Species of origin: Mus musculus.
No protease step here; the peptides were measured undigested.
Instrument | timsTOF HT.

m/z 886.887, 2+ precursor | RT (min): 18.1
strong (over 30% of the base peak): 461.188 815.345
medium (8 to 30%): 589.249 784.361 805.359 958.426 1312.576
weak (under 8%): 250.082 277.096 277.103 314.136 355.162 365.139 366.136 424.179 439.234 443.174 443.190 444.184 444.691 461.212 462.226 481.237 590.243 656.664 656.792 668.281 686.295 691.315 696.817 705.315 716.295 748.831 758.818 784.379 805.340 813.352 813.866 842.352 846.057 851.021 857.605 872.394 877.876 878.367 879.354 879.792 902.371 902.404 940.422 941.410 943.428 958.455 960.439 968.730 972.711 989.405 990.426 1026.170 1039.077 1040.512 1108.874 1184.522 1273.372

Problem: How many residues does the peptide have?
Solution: The peptide has 16 residues.

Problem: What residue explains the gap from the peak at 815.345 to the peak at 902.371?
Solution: Gap of 87.026 observed, consistent with residue mass 87.032 for serine (S).

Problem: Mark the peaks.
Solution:
277.103 → y2 +EE
461.188 → y4 +PS
589.249 → y5 +Q
815.345 → y7 +PE
902.371 → y8 +S
989.405 → y9 +S
784.361 → b7
958.426 → b9 +SS
1184.522 → b11 +PE
1312.576 → b12 +Q
656.792 → b12++
705.315 → b13++ +P
748.831 → b14++ +S
813.352 → b15++ +E
443.174 → y4-H2O
842.352 → y15-H2O++
940.422 → b9-H2O
877.876 → precursor-H2O++
878.367 → precursor-NH3++
314.136 → int(SPE)
355.162 → int(PEQ)

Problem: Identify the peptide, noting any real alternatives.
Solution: AVHDFDVSSPEQPSEE
Confidence: secure
Could also be: none in contention

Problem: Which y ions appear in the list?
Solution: y2, y4, y5, y7, y8 and y9.

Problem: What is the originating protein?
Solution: Protein Niban 1 (Niban1, Q3UW53), residues 910 to 925.